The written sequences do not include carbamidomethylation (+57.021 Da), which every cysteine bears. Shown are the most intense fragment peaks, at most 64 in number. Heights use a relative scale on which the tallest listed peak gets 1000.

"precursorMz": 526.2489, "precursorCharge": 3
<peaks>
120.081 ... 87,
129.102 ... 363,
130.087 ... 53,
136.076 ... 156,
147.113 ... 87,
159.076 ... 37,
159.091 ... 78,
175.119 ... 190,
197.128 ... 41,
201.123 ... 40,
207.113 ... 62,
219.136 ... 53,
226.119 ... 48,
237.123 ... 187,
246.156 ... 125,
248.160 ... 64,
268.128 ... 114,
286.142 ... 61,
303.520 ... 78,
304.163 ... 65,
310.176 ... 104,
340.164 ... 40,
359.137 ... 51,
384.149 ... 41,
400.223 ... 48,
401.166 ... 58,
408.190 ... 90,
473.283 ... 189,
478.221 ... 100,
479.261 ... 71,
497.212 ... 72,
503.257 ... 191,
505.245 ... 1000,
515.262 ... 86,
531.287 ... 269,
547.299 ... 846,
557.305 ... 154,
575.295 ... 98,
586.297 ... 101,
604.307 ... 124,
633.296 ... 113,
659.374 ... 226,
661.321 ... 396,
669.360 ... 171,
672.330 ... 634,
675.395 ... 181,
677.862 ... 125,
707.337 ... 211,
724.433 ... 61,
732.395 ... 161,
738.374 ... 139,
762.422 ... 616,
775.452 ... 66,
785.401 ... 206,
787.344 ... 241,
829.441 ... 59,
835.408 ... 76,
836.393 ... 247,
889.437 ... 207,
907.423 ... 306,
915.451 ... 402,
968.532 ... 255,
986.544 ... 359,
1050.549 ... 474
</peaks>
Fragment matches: 147.11 (y1 +K); 248.16 (y2 +T); 408.19 (y3 +C); 505.25 (y4 +P); 604.31 (y5 +V); 286.14 (b2 +(fo)-KE); 401.17 (b3 +D); 787.34 (b6 +EEK); 130.09 (y1-NH3); 586.30 (y5-H2O); 515.26 (y8-H2O++); 268.13 (b2-H2O); 129.10 (a1); 359.14 (internal PCT); 159.09 (imm(W))
Best hit: (fo)-KEDEEKWVPCTK [0.60]; or K(fo)EDEEKWVPCTK [0.15]
Positional isomers that this scan does not fully resolve.

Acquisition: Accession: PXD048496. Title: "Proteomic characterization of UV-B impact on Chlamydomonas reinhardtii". Taxon: Chlamydomonas reinhardtii. Recorded for this sample: material: cells, membrane-enriched pellet; treatment: UV-B; time: 16 h; medium: High Salt Medium. The protease used was trypsin. Note that the instrument was Q Exactive HF.